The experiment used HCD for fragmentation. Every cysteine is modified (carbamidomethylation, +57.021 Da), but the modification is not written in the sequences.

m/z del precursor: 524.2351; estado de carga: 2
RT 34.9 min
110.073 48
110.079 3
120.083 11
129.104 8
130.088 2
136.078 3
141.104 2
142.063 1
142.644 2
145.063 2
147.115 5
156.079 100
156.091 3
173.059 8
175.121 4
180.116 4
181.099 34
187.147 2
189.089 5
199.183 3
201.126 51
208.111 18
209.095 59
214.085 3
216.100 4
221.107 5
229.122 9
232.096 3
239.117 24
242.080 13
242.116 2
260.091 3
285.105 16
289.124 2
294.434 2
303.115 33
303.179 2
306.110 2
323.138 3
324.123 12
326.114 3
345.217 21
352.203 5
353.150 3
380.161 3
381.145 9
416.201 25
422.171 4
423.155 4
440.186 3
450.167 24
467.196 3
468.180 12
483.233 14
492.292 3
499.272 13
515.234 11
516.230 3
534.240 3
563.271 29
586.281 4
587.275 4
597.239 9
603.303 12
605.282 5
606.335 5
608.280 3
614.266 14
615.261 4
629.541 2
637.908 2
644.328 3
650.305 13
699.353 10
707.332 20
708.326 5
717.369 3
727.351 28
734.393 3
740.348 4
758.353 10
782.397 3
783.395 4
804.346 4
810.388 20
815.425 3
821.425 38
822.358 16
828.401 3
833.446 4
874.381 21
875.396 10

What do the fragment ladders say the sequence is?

Converting the precursor at m/z 524.2351 (2+) to neutral mass gives 1046.456 Da.

y fragments, read from the C-terminus, starting with one water and one proton (19.018):
y1 156.079: +137.061 = H
y2 303.115: +147.036 = M(+15.99)
y3 416.201: +113.086 = L/I
y4 563.271: +147.070 = F
y5 650.305: +87.034 = S
y6 707.332: +57.027 = G
y7 822.358: +115.026 = D
Delta (MH+ - last y): 225.10 = possibly P + Q

Sequence with mass gaps: [gap 225.10]DGSFLM[Oxidation]H. L stands for leucine or isoleucine, which have the same mass.

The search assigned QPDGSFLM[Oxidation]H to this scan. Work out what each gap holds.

225.10: QP, 225.111 by calculation
Its calculated mass is 1046.449 Da, and the precursor gives 1046.456.

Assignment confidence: high
Peaks accounted for: Imm-H 110.073; Imm-F 120.083; GS internal 145.063; y1 156.079; DG internal 173.059; b2-H2O 208.111; b2-NH3 209.095; y2-CH4SO 239.117; DGS-H2O internal 242.080; DGS internal 260.091; y2-H2O 285.105; y2 303.115; b3-H2O 323.138; b3-NH3 324.123; y3-CH4SO 352.203; b4-H2O 380.161; b4-NH3 381.145; y3 416.201; b5-H2O 467.196; b5-NH3 468.180; y4-CH4SO 499.272; precursor-H2O(2+) 515.234; y4 563.271; b6-H2O 614.266; y5 650.305; y6 707.332; b7-H2O 727.351; y7-CH4SO 758.353; y7-H2O 804.346; y7 822.358; b8-CH4SO 828.401; b8-H2O 874.381